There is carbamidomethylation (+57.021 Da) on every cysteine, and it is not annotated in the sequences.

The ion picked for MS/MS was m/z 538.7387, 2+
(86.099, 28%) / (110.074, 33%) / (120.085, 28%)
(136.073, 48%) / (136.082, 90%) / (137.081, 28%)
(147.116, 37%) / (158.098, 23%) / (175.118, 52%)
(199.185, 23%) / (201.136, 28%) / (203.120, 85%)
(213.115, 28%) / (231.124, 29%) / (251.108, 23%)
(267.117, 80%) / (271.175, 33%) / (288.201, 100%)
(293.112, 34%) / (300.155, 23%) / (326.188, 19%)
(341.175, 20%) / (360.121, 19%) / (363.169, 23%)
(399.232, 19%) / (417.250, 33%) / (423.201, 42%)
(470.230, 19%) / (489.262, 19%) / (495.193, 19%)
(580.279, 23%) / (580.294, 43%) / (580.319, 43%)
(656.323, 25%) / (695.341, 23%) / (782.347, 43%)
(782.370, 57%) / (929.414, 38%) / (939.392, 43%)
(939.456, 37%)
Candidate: M(ox)FSDYELR [almost certain, 99%]
Modified residues: oxidation on M1 | Theoretical neutral mass: 1075.4644 Da | Bonds covered: 6 of 7 | Protein match: Uncharacterized MscS family protein HP_0415 (HP_0415, O25170) | Organism: Helicobacter pylori | Residues the ladder does not order: M1-F2
Fragment matches: 288.201 = y2 | 267.117 = a2 | 782.370 = y6 | 175.118 = y1 | 136.073 = immonium Y | 580.319 = y4 | 271.175 = y2-NH3 | 417.250 = y3 | 86.099 = immonium L/I | 695.341 = y5 | 399.232 = y3-H2O

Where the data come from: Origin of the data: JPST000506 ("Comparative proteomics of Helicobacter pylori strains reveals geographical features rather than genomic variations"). Sample conditions: organism: Helicobacter pylori. Protein digestion was performed with trypsin.